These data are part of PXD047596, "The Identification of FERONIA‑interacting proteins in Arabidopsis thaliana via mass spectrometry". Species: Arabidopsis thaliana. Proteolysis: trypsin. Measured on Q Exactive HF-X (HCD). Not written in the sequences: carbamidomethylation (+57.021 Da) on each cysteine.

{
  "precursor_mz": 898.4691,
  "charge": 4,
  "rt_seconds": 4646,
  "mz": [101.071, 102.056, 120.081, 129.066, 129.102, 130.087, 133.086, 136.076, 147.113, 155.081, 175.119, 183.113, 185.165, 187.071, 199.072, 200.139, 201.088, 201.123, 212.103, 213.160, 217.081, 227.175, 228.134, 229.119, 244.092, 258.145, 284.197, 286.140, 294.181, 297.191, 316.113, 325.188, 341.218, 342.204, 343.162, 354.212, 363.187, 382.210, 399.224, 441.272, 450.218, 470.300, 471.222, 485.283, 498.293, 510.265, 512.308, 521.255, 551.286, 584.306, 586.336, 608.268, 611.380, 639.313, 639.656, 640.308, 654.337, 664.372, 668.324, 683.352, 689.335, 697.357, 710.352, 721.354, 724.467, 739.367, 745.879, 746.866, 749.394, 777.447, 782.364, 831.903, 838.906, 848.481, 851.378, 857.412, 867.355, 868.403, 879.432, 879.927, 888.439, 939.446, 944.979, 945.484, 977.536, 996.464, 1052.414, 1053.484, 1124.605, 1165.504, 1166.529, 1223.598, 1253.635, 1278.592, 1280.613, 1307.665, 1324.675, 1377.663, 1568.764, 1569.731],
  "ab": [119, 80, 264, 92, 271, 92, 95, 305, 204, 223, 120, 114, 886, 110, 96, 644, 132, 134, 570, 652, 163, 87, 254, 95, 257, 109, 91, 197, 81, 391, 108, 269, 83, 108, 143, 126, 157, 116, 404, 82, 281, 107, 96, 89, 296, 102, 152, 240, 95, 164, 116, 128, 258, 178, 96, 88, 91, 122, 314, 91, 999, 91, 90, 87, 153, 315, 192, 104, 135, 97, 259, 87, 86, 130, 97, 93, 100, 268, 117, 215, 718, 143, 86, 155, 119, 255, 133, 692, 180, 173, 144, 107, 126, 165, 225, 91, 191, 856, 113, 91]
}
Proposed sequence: LVADVLLDEAEKNSYDLIVLPGGLGGAEAFASSEK (0.99)
Theoretical neutral mass: 3589.8403 Da
Bonds covered: 23 of 34
Residues the ladder does not order: L1-V2, D8-S14, Y15-D16, I18-V19, G23-L24, S33-E34
Peak assignments:
- 147.113: y1
- 363.187: y3
- 450.218: y4
- 521.255: y5
- 668.324: y6
- 739.367: y7
- 868.403: y8
- 939.446: y9
- 996.464: y10
- 1053.484: y11
- 1223.598: y13
- 1280.613: y14
- 1377.663: y15
- 689.335: y15^2
- 745.879: y16^2
- 213.160: b2
- 284.197: b3
- 399.224: b4
- 498.293: b5
- 611.380: b6
- 724.467: b7
- 749.394: b14^2
- 888.439: b16^2
- 944.979: b17^2
- 129.102: y1-H2O
- 130.087: y1-NH3
- 258.145: y2-H2O
- 721.354: y7-H2O
- 851.378: y8-NH3
- 697.357: b13-NH3^2
- 879.432: b16-H2O^2
- 879.927: b16-NH3^2
- 185.165: a2
- 470.300: a5
- 101.071: int GA-CO
- 129.066: int GA
- 155.081: int PG
- 187.071: int AD
- 199.072: int SE-H2O
- 201.088: int EA
- 201.123: int LD-CO
- 212.103: int PGG
- 217.081: int SE
- 227.175: int LL
- 228.134: int GGL
- 229.119: int LD
- 286.140: int VAD
- 316.113: int DEA
- 325.188: int LPGG
- 342.204: int LLD
- 382.210: int PGGLG
- 441.272: int DVLL
- 102.056: Imm-E
- 120.081: Imm-F
- 136.076: Imm-Y
- 945.484: b17^2 M+1